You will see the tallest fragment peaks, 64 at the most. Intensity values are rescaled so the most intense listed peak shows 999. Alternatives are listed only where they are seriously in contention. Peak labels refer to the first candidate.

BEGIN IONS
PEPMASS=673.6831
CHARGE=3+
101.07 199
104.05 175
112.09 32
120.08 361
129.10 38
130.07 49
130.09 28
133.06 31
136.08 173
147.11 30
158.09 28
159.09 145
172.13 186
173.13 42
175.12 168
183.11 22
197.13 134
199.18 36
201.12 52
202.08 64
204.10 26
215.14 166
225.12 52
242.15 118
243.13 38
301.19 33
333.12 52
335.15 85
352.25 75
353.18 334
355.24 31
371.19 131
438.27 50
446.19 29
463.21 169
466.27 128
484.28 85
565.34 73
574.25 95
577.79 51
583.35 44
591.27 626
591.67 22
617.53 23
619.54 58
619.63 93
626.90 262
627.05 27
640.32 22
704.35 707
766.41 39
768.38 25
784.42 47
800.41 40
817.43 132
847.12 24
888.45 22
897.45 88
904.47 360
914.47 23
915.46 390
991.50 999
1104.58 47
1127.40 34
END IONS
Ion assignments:
m/z 175.12: y1 +R
m/z 335.15: y2 +C[Carbamidomethyl]
m/z 463.21: y3 +Q
m/z 591.27: y4 +Q
m/z 704.35: y5 +L
m/z 817.43: y6 +L
m/z 904.47: y7 +S
m/z 991.50: y8 +S
m/z 1104.58: y9 +I
m/z 768.38: y13++
m/z 243.13: b2 +EL
m/z 371.19: b3 +Q
m/z 484.28: b4 +I
m/z 583.35: b5 +V
m/z 784.42: b7 +SN
m/z 915.46: b8 +M
m/z 158.09: y1-NH3
m/z 574.25: y4-NH3
m/z 800.41: y6-NH3
m/z 225.12: b2-H2O
m/z 353.18: b3-H2O
m/z 466.27: b4-H2O
m/z 565.34: b5-H2O
m/z 766.41: b7-H2O
m/z 897.45: b8-H2O
m/z 215.14: a2
m/z 173.13: IS-CO internal
m/z 183.11: IS-H2O internal
m/z 201.12: IS internal
m/z 202.08: SN internal
m/z 242.15: LQ internal
m/z 333.12: SNM internal
m/z 101.07: Imm-Q
m/z 104.05: Imm-M
m/z 112.09: Imm-R-NH3
Sequences that fit:
- ELQIVSNMISSLLQQC[Carbamidomethyl]R | 0.99
PTMs: carbamidomethylation on C16 | Molecular formula: C84H147N25O28S2 | Precursor mass error: -0.7 ppm | Intensity explained: 73% | Bond coverage: 14 of 16 | Neutral mass: 2018.027 Da | Order not shown by the fragments: E1-L2, S6-N7

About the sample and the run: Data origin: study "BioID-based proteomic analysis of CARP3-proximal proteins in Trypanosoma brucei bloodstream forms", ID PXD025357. The sample originates from Trypanosoma brucei. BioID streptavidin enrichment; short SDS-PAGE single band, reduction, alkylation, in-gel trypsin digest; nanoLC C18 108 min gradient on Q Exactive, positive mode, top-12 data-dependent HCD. The sample: material: cells; time: bloodstream form. The protease used was trypsin. Measured on Q Exactive. Fragment m/z values are singly charged equivalents where a charge could be assigned, and as recorded otherwise.